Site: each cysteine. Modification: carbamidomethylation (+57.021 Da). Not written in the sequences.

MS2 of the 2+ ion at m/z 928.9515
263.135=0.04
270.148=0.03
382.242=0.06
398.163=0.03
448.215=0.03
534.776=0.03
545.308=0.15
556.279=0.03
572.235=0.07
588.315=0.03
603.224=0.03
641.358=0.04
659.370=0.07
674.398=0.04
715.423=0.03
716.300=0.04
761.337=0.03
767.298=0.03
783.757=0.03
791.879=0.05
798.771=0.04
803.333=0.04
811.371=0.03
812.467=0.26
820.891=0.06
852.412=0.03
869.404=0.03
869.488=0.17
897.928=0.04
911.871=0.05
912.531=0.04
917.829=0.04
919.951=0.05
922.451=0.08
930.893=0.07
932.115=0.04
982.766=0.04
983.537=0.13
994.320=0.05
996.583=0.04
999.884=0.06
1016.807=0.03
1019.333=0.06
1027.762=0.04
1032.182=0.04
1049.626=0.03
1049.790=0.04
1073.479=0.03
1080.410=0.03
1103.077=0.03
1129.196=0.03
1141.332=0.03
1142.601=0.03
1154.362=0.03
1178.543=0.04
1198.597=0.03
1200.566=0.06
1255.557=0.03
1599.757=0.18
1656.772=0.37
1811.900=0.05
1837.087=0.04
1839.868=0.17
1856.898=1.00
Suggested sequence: SLGPNSCSANGPGLYLIH
Certainty: 99%
Alternative assignments: none close
Elemental formula: C80H125N23O26S
Mass error: -0.1 ppm
Matched intensity: 54%
Observed mass: 1855.888 Da
Specificity: one end was not made by the enzyme
Residues the ladder does not order: S1-L2, P4-S6, G13-L14, L16-H18
Marked peaks:
* 382.242 = y3
* 545.308 = y4
* 715.423 = y6
* 812.467 = y7
* 869.488 = y8
* 983.537 = y9
* 1599.757 = y15
* 1656.772 = y16
* 556.279 = b6
* 716.300 = b7
* 803.333 = b8
* 791.879 = y15-17^2
* 919.951 = precursor-18^2
* 1856.898 = precursor

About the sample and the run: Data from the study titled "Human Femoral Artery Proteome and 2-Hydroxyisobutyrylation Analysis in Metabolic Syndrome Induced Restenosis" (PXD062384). Derived from Homo sapiens. Digestion was done with trypsin. MS/MS acquired on timsTOF Pro. These are deconvoluted peaks, so an ion of higher charge, the precursor included, can appear at its 1+ m/z.